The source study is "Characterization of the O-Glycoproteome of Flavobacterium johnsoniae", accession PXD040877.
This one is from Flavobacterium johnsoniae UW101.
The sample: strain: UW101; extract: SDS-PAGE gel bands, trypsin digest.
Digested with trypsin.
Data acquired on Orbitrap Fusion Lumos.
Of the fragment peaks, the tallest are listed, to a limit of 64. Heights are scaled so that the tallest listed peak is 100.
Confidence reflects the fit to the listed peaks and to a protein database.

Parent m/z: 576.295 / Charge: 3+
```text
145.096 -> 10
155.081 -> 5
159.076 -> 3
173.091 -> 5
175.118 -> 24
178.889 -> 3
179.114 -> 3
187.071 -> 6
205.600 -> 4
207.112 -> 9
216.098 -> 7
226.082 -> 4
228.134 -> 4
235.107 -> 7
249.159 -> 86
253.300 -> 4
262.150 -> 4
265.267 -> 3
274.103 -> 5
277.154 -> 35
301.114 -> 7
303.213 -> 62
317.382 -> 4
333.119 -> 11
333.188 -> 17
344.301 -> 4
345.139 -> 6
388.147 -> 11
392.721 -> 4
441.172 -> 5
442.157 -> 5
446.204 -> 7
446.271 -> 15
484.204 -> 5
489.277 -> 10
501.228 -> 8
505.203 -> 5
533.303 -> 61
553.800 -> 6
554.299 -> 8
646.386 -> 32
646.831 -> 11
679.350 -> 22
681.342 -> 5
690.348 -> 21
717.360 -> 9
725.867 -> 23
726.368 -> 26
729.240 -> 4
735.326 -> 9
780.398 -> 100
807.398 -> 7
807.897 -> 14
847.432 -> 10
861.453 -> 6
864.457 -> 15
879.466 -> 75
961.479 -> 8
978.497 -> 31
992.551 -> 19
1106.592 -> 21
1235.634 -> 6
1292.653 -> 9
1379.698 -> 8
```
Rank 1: IYASGENLVTW(kyn)ADKR
Reliability: 90%
Elemental formula: C76H119N21O25
Share of listed intensity explained: 67%
Bonds covered: 13 of 14
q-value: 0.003
Protein's organism: Flavobacterium johnsoniae
Annotation:
```text
145.096 -> 10 [?]
155.081 -> 5 [?]
159.076 -> 3 [internal AS]
173.091 -> 5 [?]
175.118 -> 24 [y1]
178.889 -> 3 [?]
179.114 -> 3 [?]
187.071 -> 6 [internal GE]
205.600 -> 4 [?]
207.112 -> 9 [internal YA-CO]
216.098 -> 7 [internal ASG]
226.082 -> 4 [?]
228.134 -> 4 [internal NL]
235.107 -> 7 [internal YA]
249.159 -> 86 [a2]
253.300 -> 4 [?]
262.150 -> 4 [?]
265.267 -> 3 [?]
274.103 -> 5 [internal SGE]
277.154 -> 35 [b2]
301.114 -> 7 [internal GEN]
303.213 -> 62 [y2]
317.382 -> 4 [?]
333.119 -> 11 [?]
333.188 -> 17 [?]
344.301 -> 4 [?]
345.139 -> 6 [internal ASGE]
388.147 -> 11 [internal SGEN]
392.721 -> 4 [?]
441.172 -> 5 [?]
442.157 -> 5 [?]
446.204 -> 7 [?]
446.271 -> 15 [?]
484.204 -> 5 [?]
489.277 -> 10 [y4]
501.228 -> 8 [?]
505.203 -> 5 [?]
533.303 -> 61 [?]
553.800 -> 6 [y9 2+]
554.299 -> 8 [y9 2+ isotope]
646.386 -> 32 [?]
646.831 -> 11 [y11 2+]
679.350 -> 22 [y5]
681.342 -> 5 [y12-H2O 2+]
690.348 -> 21 [y12 2+]
717.360 -> 9 [?]
725.867 -> 23 [y13 2+]
726.368 -> 26 [y13 2+ isotope]
729.240 -> 4 [?]
735.326 -> 9 [b7]
780.398 -> 100 [y6]
807.398 -> 7 [y14 2+]
807.897 -> 14 [?]
847.432 -> 10 [?]
861.453 -> 6 [y7-H2O]
864.457 -> 15 [?]
879.466 -> 75 [y7]
961.479 -> 8 [?]
978.497 -> 31 [?]
992.551 -> 19 [y8]
1106.592 -> 21 [y9]
1235.634 -> 6 [y10]
1292.653 -> 9 [y11]
1379.698 -> 8 [y12]
```